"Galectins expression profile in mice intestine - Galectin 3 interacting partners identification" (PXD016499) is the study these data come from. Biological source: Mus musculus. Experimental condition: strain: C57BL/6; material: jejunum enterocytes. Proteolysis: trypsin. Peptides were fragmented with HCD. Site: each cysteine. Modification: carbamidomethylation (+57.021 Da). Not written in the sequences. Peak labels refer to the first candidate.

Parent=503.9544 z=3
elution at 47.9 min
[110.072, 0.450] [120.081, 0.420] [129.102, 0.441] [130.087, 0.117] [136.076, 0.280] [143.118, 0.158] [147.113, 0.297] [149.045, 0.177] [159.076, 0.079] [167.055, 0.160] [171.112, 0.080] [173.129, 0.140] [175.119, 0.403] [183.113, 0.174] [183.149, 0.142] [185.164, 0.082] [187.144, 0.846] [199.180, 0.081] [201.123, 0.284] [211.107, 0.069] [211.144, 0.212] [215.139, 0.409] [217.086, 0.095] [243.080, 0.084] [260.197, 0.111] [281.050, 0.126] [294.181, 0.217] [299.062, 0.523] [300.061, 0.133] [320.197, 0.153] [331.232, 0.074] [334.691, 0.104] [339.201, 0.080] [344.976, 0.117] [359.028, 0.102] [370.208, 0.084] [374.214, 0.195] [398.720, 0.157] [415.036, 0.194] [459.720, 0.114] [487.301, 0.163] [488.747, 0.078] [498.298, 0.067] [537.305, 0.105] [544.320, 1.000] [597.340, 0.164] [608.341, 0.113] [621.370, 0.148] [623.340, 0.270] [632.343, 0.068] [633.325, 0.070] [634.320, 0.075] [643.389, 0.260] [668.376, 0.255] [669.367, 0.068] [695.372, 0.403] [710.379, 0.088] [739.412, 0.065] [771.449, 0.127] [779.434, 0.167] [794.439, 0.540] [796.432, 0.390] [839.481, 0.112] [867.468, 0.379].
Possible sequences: no confident match